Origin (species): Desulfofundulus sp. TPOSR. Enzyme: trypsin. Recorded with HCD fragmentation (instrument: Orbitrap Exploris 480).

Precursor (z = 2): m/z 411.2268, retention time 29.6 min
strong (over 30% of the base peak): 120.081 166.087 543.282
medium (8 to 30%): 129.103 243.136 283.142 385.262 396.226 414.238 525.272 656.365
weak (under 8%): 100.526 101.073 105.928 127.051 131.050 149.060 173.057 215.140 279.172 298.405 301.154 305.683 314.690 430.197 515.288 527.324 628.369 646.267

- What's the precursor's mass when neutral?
  820.439 Da, from (m/z − 1.00728) × 2.

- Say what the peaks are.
  imm(F) (120.081) | y1+ (166.087) | b2+ (173.057) | internal IE-CO (215.140) | internal IE (243.136) | y2+ (279.172) | b3-H2O+ (283.142) | b3+ (301.154) | b4-H2O+ (396.226) | b4+ (414.238) | a5+ (515.288) | b5-H2O+ (525.272) | b5+ (543.282) | a6+ (628.369) | b6+ (656.365)

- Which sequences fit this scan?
  GDKIELF, 0.98

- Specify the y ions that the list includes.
  y1 and y2.